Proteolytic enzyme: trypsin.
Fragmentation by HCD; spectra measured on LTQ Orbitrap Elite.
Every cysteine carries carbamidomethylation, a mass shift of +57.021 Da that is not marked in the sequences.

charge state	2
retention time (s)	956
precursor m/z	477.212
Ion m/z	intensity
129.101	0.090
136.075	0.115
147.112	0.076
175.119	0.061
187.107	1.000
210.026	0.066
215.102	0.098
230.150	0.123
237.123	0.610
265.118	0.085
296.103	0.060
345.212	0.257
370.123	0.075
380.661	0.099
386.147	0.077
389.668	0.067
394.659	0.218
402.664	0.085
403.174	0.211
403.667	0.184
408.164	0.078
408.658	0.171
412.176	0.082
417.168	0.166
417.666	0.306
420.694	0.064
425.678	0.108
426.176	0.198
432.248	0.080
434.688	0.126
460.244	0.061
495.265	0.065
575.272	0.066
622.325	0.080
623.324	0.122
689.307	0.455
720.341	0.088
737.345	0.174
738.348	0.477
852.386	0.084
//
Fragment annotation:
y1-H2O: 129.101
immonium Y: 136.075
y1: 147.112
y2-H2O: 230.150
a2: 237.123
b2: 265.118
y3: 345.212
y4: 460.244
y5: 575.272
y6: 689.307
y7: 852.386
Matches:
1) TYNDDPTK (99%)
Mods: none
Formula: C40H60N10O17
Theoretical neutral mass: 952.4138 Da
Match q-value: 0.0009
Residues the ladder does not order: P6-T7